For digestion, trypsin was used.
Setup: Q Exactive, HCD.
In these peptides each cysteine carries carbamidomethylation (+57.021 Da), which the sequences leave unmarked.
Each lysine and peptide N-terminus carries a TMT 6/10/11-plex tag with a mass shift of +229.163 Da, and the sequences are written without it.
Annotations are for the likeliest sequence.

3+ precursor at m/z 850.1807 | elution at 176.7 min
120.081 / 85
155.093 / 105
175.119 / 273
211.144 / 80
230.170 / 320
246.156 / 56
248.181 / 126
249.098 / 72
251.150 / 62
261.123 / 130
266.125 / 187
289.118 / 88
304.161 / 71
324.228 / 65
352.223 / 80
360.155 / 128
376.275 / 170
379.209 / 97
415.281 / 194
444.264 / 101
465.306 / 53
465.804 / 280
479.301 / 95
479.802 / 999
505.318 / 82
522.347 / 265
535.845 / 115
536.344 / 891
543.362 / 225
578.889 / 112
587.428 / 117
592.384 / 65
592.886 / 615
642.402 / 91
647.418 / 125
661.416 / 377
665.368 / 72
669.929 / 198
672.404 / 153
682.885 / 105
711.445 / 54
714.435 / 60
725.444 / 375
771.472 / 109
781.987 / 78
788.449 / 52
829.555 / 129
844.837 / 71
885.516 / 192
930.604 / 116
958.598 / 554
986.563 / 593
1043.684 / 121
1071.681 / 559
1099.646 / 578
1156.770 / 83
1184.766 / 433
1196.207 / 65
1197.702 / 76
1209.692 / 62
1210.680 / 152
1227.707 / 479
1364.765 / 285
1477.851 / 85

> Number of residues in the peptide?
Number of residues: 18.

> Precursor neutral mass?
The calculation (m/z − 1.00728) × 3 returns 2547.520 Da.

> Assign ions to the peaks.
175.12 y1 +R; 246.16 y2 +A; 543.36 y5 +ALI; 672.40 y6 +E; 771.47 y7 +V; 885.52 y8 +N; 986.56 y9 +T; 1099.65 y10 +I; 1227.71 y11 +Q; 1364.77 y12 +H; 682.89 y12^2; 1477.85 y13 +I; 587.43 b1 +K; 829.56 b3 +LE; 415.28 b3^2; 958.60 b4 +E; 479.80 b4^2; 1071.68 b5 +I; 536.34 b5^2; 1184.77 b6 +I; 592.89 b6^2; 661.42 b7^2 +H; 725.44 b8^2 +Q; 781.99 b9^2 +I; 1209.69 y11-18; 1210.68 y11-17; 930.60 a4; 1043.68 a5; 1156.77 a6; 251.15 internal-IH; 266.13 internal-HQ; 379.21 internal-IHQ; 230.17 intact tag

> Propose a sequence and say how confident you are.
KLEEIIHQITNVEALIAR (confident)

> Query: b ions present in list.
b1, b3, b4, b5, b6, b7, b8 and b9.